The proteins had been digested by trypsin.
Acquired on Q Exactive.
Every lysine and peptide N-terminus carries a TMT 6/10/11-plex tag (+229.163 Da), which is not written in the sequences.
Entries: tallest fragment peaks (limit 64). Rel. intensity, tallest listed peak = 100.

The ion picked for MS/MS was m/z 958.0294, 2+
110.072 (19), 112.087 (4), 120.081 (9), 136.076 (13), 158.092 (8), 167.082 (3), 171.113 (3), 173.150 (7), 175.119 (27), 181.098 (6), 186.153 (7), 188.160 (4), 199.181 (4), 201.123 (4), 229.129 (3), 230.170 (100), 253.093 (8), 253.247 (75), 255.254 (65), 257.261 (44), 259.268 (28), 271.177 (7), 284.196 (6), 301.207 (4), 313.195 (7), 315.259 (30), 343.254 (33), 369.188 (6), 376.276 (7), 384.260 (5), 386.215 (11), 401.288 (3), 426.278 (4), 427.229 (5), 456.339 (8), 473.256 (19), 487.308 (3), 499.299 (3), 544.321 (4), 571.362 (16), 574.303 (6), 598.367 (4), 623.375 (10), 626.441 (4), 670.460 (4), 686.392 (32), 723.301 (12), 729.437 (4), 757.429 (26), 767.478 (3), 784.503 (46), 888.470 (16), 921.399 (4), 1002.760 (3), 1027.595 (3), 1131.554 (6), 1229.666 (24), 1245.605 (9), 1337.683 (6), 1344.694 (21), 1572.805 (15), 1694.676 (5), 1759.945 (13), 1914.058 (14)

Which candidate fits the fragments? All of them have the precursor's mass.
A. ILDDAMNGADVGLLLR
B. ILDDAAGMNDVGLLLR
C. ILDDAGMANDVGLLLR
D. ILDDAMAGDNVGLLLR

The answer is D.

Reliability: 99%
Fragment matches:
| m/z | ion |
|---|---|
| 112.087 | immonium R-NH3 |
| 158.092 | y1-NH3 |
| 175.119 | y1 |
| 230.170 | cleaved tag |
| 271.177 | y2-NH3 |
| 284.196 | int GLL |
| 315.259 | a1 |
| 343.254 | b1 |
| 384.260 | y3-NH3 |
| 401.288 | y3 |
| 456.339 | b2 |
| 571.362 | b3 |
| 670.460 | y6 |
| 686.392 | b4 |
| 729.437 | a5 |
| 757.429 | b5 |
| 767.478 | y7-NH3 |
| 784.503 | y7 |
| 888.470 | b6 |
| 1027.595 | y10 |
| 1131.554 | b9 |
| 1229.666 | y12 |
| 1245.605 | b10 |
| 1344.694 | y13 |
| 1572.805 | y15 |